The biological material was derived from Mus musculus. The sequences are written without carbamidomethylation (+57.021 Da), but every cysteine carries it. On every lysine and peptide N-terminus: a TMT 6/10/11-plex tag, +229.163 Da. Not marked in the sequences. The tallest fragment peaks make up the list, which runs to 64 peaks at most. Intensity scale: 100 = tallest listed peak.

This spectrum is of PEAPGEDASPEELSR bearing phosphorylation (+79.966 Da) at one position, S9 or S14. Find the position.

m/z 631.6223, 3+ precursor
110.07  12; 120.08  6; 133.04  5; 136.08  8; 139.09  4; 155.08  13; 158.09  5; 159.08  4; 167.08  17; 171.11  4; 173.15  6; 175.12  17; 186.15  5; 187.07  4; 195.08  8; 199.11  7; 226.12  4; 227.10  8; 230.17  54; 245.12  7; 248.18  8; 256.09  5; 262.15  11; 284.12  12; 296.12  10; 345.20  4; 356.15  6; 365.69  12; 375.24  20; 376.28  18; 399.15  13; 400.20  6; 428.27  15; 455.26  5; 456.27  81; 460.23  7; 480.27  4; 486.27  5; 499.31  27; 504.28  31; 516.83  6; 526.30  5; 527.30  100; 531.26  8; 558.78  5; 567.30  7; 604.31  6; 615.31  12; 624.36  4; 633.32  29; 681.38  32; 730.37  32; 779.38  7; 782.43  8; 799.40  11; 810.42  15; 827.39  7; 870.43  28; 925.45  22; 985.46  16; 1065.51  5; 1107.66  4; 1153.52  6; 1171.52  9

A fit to y4 at 504.28, y5 at 633.32 and y6 at 730.37 is obtained with S9 and not with S14. With the modification at S9, the peptide reads PEAPGEDAS[+79.9663]PEELSR.

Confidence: 99%
Fragment annotation:
- 155.08: PG internal
- 158.09: y1-NH3
- 159.08: GE-CO internal
- 175.12: y1
- 187.07: GE internal
- 199.11: PE-CO internal
- 226.12: APG internal
- 227.10: PE internal
- 230.17: whole tag
- 245.12: y2-NH3
- 262.15: y2
- 284.12: PGE internal
- 356.15: PEE internal
- 365.69: y6++
- 375.24: y3
- 399.15: PGED internal
- 400.20: y7-H3PO4++
- 428.27: a2
- 456.27: b2
- 486.27: y4-H2O
- 499.31: a3
- 504.28: y4
- 527.30: b3
- 615.31: y5-H2O
- 624.36: b4
- 633.32: y5
- 681.38: b5
- 730.37: y6
- 782.43: a6
- 799.40: y7-H3PO4
- 810.42: b6
- 870.43: y8-H3PO4
- 925.45: b7
- 985.46: y9-H3PO4
- 1065.51: b9-H3PO4
- 1171.52: y11-H3PO4